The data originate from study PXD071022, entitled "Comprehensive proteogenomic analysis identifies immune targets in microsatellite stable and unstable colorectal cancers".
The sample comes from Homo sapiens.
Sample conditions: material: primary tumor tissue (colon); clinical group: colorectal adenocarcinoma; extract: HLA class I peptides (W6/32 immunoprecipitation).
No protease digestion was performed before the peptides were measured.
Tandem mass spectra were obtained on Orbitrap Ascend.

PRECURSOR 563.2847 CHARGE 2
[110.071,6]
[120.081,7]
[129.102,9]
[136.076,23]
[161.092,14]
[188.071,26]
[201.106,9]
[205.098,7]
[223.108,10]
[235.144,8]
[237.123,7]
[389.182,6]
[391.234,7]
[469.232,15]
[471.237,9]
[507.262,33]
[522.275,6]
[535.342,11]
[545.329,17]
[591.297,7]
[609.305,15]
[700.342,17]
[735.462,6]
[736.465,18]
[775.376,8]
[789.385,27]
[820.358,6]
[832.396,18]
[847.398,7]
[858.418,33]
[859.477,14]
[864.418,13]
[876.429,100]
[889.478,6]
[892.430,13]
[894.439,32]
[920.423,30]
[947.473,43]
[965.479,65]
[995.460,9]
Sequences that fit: {"MPPPVSPSTAAA": 0.90}
Modifications: none | Chemical formula: C49H80N12O16S | Calculated monoisotopic mass: 1124.5536 Da | Precursor mass error: +1.1 ppm | Cleavages seen: 4 of 11 | Protein: Protein PRRC1 (PRRC1, Q96M27) | Species: Homo sapiens | Measured neutral mass: 1124.555 Da
Peak annotations: 161.092 y_2 +AA | 522.275 b_5 | 609.305 b_6 +S | 894.439 b_9 +PST | 965.479 b_10 +A | 591.297 b_6-H2O | 775.376 b_8-H2O | 876.429 b_9-H2O | 947.473 b_10-H2O | 201.106 a_2 | 391.234 int. PPPV